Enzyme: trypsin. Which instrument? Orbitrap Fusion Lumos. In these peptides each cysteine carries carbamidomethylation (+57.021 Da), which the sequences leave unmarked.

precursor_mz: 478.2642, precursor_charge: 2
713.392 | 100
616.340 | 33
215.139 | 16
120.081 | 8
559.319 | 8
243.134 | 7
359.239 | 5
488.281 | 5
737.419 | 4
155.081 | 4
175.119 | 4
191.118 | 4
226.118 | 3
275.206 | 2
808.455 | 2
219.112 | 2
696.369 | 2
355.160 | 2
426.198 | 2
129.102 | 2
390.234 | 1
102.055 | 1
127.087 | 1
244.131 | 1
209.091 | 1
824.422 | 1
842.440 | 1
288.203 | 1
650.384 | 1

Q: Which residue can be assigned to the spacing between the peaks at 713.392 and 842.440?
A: The spacing comes out at 129.048. That corresponds to glutamate (E), residue mass 129.043.

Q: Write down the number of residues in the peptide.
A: Residue count: 9.

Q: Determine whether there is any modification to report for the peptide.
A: Nope.

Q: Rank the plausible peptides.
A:
- IEPGAEALR	99%

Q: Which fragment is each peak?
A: 713.392 y7, 616.340 y6, 215.139 a2, 559.319 y5, 243.134 b2, 359.239 y3, 488.281 y4, 155.081 int. PG, 175.119 y1, 226.118 int. PGA, 696.369 y7-NH3, 355.160 int. EPGA, 426.198 int. PGAEA, 102.055 immonium E, 127.087 int. PG-CO, 824.422 y8-H2O, 842.440 y8, 288.203 y2

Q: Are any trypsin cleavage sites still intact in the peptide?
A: Missed cleavages: none.

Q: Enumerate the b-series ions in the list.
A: b2.